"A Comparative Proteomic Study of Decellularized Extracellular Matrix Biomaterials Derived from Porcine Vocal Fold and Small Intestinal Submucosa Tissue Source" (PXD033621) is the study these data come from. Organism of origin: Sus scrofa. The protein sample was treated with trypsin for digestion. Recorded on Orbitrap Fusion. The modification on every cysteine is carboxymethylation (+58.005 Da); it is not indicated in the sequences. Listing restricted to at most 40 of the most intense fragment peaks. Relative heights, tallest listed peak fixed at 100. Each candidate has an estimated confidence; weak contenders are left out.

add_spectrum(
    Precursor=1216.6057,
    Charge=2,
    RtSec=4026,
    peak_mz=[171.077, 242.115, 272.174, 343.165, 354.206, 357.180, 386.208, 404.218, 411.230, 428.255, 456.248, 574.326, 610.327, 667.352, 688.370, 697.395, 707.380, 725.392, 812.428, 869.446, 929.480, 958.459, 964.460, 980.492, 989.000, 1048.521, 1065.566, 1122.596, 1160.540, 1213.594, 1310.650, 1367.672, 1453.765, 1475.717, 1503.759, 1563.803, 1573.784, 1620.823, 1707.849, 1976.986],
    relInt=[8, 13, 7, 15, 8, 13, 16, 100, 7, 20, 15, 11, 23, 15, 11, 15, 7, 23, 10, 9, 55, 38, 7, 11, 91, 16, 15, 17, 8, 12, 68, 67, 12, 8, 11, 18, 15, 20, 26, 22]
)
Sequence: GEVGLP(ox)GVSGPVGP(ox)P(ox)GNP(ox)GANGLP(ox)GAK
Confidence: 35%
Not ruled out: something else, 65%
Measured neutral mass: 2431.197 Da
Ions assigned: 1310.650 is y14 | 1367.672 is y15 | 1563.803 is y17 | 1620.823 is y18 | 1707.849 is y19 | 1976.986 is y22 | 989.000 is y22++ | 343.165 is b4 | 456.248 is b5 | 725.392 is b8 | 812.428 is b9 | 869.446 is b10 | 1065.566 is b12 | 1122.596 is b13 | 980.492 is y22-NH3++ | 707.380 is b8-H2O | 428.255 is a5 | 697.395 is a8 | 171.077 is P(ox)G internal | 242.115 is SGP internal | 357.180 is P(ox)GVS internal